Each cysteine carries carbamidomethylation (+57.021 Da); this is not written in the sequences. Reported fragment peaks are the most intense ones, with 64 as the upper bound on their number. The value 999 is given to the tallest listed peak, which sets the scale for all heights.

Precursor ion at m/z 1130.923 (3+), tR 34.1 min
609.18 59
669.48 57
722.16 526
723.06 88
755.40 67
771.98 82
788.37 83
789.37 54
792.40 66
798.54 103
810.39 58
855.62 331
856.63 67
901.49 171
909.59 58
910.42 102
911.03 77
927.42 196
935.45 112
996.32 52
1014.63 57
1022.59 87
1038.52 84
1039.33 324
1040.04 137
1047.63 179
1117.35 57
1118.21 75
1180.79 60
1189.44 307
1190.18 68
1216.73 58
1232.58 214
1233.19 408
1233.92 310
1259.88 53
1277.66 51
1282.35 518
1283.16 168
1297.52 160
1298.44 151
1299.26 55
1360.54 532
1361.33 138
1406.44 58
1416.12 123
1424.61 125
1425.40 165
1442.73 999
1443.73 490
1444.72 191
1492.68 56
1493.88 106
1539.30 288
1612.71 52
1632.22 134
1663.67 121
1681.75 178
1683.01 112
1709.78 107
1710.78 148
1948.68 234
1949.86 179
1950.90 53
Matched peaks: y6-H2O (669.48), y13++ (722.16), y7 (788.37), y7 isotope (789.37), b8-H2O (810.39), y16++ (855.62), y8 (901.49), b9-NH3 or y17-H2O++ (910.42), b9 (927.42), y19-H2O++ (1038.52), y19++ (1047.63), y22++ (1189.44), y11 (1216.73), y23++ (1232.58), y24++ (1282.35), b13 (1297.52), b13 isotope (1298.44), y26++ (1360.54), y27-NH3++ or y27-H2O++ (1416.12), y27++ (1424.61), y13 (1442.73), y13 isotope (1443.73), y15 (1612.71), b16-H2O (1663.67), b16 (1681.75), y16 (1709.78)
Best hit: [Acetyl]-SGKEVEGVVSPADQQQPAVPEVTDITLEAARK (90%)
Modifications: acetylation on the N-terminus; Molecular formula: C145H240N40O53; Intensity explained: 56%; Backbone bonds with an ion: 12 of 31; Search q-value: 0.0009; Source protein: 69 kDa paraflagellar rod protein (PFRA, P22225); Precursor neutral mass: 3389.747 Da

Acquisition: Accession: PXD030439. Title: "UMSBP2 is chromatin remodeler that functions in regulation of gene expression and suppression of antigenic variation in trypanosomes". The sample was sourced from Trypanosoma brucei. The proteins underwent trypsin digestion. Acquired on LTQ Orbitrap with CID. Fragments were measured at unit resolution, so match them within 0.5 m/z.